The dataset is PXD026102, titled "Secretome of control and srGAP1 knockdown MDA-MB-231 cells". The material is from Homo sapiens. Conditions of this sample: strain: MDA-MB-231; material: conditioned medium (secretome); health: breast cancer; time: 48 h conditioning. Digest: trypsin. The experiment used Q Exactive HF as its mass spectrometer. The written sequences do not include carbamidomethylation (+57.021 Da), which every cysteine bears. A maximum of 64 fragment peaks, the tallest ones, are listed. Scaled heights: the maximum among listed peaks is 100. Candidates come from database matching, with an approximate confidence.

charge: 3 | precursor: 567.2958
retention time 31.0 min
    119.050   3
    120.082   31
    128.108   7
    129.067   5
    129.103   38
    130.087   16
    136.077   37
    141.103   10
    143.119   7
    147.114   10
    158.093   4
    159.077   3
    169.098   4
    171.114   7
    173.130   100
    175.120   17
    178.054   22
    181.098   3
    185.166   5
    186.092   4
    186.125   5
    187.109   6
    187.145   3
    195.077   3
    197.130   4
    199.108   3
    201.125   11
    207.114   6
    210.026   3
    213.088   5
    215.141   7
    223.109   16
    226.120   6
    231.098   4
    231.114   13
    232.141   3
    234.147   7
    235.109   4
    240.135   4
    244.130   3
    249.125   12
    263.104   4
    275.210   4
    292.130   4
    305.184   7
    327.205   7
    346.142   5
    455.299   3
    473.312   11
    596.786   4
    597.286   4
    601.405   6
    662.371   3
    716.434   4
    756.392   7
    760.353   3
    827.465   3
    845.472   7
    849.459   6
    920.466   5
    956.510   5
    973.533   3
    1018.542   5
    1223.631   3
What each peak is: 120.08 = imm(F), 129.10 = y1-H2O, 130.09 = y1-NH3, 136.08 = imm(Y), 147.11 = y1, 171.11 = int PT-CO, 173.13 = a2, 181.10 = int PT-H2O, 199.11 = int PT, 201.13 = b2, 207.11 = int FS-CO, 235.11 = int FS, 244.13 = int DK, 275.21 = y2, 292.13 = int YQ, 327.21 = int KPT, 455.30 = y4-H2O, 473.31 = y4, 601.41 = y5, 716.43 = y6, 827.47 = y7-H2O, 845.47 = y7, 956.51 = y8-NH3, 973.53 = y8, 1223.63 = y10
Match: SLEFSYQEDKPTKK (very strong)
PTMs: none
Precursor mass error: +11.2 ppm
Intensity explained: 57%
Cleavages seen: 9 of 13
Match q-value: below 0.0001